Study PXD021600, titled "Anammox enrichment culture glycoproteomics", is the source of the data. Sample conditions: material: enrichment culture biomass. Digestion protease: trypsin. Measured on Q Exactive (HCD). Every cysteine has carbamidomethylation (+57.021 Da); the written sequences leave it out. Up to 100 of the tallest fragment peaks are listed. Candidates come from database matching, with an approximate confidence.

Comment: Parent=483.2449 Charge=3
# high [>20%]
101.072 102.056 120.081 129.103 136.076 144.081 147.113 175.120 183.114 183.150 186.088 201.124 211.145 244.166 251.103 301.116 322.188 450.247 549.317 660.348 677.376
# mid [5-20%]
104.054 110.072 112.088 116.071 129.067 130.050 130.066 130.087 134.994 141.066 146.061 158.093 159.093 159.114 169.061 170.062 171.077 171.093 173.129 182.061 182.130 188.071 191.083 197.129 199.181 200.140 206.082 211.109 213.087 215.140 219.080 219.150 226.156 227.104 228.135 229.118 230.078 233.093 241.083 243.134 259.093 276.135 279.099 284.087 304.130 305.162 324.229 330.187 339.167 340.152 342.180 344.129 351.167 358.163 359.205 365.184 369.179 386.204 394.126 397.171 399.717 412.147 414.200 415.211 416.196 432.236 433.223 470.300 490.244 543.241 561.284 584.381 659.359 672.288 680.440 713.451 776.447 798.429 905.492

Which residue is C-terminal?
Arginine [R].

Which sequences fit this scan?
ANDLEEVQVQFR [99%]

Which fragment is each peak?
  549.317 y4
  120.081 F immonium
  450.247 y3
  677.376 y5
  175.120 y1
  301.116 b3
  660.348 y5-NH3
  101.072 Q immonium
  322.188 y2
  102.056 E immonium
  186.088 b2
  158.093 a2
  305.162 y2-NH3
  433.223 y3-NH3
  169.061 b2-NH3
  358.163 int. DLE
  776.447 y6
  284.087 b3-NH3
  386.204 a4
  905.492 y7
  397.171 b4-NH3
  672.288 b6
  432.236 y3-H2O
  543.241 b5
  112.088 R-NH3 immonium
  414.200 b4
  340.152 int. DLE-H2O

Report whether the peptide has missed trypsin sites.
No site was missed.

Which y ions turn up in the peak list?
y1, y2, y3, y4, y5, y6 and y7.

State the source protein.
Small soluble cyt c (naxL, Q1Q7P4, Kuenenia stuttgartiensis), residues 103 to 114.

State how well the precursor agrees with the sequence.
Theory gives m/z 483.2440; the error is then +1.8 ppm.